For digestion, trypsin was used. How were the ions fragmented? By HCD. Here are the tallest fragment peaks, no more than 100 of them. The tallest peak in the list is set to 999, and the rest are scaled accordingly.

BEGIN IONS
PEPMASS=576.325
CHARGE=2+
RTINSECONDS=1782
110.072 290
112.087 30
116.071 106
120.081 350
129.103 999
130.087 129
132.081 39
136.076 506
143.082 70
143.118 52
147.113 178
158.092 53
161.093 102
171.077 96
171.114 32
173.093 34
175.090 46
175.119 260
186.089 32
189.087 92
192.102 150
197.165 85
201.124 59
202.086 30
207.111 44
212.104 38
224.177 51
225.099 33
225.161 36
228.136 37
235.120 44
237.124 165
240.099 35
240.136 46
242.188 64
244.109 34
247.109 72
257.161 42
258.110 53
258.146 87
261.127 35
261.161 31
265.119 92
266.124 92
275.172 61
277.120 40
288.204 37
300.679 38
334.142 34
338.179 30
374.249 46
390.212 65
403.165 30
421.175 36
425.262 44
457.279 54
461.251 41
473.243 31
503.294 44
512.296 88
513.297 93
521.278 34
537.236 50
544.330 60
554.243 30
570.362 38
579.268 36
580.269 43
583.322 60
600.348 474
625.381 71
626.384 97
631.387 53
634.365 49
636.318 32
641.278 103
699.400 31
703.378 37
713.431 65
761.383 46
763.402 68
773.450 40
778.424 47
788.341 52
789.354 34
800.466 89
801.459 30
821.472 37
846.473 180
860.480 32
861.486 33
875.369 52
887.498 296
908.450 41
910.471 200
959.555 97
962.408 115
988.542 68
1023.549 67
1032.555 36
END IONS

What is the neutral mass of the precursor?
1150.635 Da, calculated as (m/z − 1.00728) × 2.

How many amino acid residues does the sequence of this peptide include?
It contains 9 residues.

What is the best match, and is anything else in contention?
- KLFEIM(+15.99)VQK (99%)

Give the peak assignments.
imm(F) = 120.081; y1-H2O = 129.103; y1-NH3 = 130.087; y1 = 147.113; b2-H2O = 224.177; b2-NH3 = 225.161; b2 = 242.188; y2-H2O = 257.161; y2-NH3 = 258.146; y2 = 275.172; y4-CH4SO = 457.279; y4 = 521.278; precursor-CH4SO++ = 544.330; y5-CH4SO = 570.362; b5 = 631.387; y5 = 634.365; b6-NH3 = 761.383; y6 = 763.402; b6 = 778.424; y7-CH4SO = 846.473; y7 = 910.471; y8-CH4SO = 959.555; y8 = 1023.549